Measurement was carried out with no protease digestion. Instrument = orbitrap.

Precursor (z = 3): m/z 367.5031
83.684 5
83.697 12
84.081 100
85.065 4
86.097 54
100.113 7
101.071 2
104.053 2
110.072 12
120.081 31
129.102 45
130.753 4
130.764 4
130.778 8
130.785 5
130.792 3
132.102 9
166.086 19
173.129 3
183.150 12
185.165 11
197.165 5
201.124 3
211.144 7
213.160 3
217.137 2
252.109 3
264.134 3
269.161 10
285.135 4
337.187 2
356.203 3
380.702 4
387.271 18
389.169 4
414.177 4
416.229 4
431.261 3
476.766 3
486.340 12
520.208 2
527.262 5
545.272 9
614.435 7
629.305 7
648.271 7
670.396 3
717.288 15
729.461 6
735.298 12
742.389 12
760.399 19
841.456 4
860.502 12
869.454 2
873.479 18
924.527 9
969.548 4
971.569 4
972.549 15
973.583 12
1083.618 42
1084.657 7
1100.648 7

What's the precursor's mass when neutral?
Take the m/z, subtract 1.00728, multiply what remains by 3, and you get 1099.487 Da.

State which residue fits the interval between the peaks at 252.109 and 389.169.
Gap of 137.060 observed, consistent with residue mass 137.059 for histidine (H).

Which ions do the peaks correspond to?
- y1 +F, 166.086
- b2 +NH, 252.109
- b3 +H, 389.169
- b4 +M, 520.208
- b5 +Q, 648.271
- b6 +S, 735.298
- b6-H2O, 717.288
- imm L/I, 86.097
- imm Q, 101.071
- imm M, 104.053
- imm H, 110.072
- imm F, 120.081

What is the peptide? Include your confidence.
NHHMQSISF (99%)
Likely interfering peptide: KVLSKEFHL (3+), giving y1 132.102, y2 269.161, y3 416.229, y4 545.272, y6 760.399, y7 873.479, b8 969.548, y8 972.549